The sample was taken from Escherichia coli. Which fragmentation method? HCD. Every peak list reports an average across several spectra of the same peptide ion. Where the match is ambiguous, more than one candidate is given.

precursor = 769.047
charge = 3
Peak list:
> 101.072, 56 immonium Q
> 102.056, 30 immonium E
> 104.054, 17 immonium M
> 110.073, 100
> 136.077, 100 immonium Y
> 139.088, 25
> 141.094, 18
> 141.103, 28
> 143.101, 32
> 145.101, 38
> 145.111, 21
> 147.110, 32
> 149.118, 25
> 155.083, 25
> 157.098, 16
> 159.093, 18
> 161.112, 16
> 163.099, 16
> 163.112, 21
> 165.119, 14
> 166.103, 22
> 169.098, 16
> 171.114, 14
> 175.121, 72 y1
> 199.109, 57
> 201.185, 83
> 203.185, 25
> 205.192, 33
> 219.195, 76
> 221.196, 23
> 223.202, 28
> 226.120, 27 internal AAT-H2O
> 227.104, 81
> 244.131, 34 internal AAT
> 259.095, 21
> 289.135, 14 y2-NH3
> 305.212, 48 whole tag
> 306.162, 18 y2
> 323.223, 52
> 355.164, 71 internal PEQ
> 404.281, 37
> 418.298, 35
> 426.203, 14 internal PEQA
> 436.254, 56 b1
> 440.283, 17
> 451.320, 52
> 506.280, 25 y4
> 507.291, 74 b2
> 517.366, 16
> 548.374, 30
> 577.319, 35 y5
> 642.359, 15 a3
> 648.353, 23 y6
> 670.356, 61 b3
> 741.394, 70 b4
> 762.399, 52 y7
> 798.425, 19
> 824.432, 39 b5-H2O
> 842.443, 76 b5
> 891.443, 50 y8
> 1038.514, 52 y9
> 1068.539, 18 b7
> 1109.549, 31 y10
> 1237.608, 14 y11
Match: (itraq8)-MAYATPEQAFENAATVMR, almost certain
Formula: C93[13C]7H157N26[15N]O31S2
Backbone bonds with an ion: 15 of 17
Source protein: 3-methyl-2-oxobutanoate hydroxymethyltransferase (panB, P31057)